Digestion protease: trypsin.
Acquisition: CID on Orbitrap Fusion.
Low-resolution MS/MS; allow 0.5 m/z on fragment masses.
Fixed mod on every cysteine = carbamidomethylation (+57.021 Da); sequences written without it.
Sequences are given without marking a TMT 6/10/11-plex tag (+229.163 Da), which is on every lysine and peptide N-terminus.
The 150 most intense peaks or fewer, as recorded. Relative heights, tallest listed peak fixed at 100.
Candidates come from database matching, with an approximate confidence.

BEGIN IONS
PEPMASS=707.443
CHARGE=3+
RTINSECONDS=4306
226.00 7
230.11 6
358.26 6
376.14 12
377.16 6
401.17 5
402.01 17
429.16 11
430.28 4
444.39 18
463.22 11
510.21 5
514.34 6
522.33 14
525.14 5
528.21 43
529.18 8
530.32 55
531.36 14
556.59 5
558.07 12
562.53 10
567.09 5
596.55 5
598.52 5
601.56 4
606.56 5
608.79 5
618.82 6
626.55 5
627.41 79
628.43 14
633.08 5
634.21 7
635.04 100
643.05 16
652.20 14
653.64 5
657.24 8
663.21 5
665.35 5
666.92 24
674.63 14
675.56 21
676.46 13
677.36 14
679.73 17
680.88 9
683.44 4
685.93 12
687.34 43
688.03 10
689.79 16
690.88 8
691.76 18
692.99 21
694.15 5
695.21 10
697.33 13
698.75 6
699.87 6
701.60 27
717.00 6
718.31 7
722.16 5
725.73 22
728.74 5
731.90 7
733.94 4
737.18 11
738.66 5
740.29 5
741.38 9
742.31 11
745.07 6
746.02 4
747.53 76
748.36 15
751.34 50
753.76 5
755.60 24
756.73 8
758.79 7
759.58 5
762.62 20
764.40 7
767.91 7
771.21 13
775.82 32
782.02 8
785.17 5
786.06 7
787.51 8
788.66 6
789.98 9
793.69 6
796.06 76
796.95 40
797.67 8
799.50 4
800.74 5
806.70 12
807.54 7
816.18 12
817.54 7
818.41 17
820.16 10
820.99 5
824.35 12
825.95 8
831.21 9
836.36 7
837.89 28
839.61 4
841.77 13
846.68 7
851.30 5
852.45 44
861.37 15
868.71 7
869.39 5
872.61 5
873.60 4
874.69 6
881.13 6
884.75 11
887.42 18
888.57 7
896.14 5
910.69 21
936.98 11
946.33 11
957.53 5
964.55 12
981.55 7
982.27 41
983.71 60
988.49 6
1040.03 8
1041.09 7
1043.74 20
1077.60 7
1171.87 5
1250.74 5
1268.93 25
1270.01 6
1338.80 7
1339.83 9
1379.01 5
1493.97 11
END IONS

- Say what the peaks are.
  635.04 y(9)²⁺, 627.41 b(5), 747.53 y(11)²⁺, 796.06 b(13)²⁺, 530.32 y(3), 852.45 b(7), 528.21 b(4), 701.60 parent-H2O³⁺, 1268.93 y(9), 910.69 y(15)²⁺, 1043.74 y(6), 444.39 y(4)²⁺, 887.42 y(4), 628.43 b(5) isotope, 522.33 y(6)²⁺, 531.36 y(3) isotope, 376.14 y(1), 558.07 y(7)²⁺, 429.16 b(3), 1493.97 y(11), 529.18 b(4) isotope, 846.68 y(13)²⁺, 1077.60 b(10), 888.57 y(4) isotope, 1270.01 y(9) isotope, 1171.87 y(8)

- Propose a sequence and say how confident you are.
  AGAVVPQPGAGVKPGK (99%)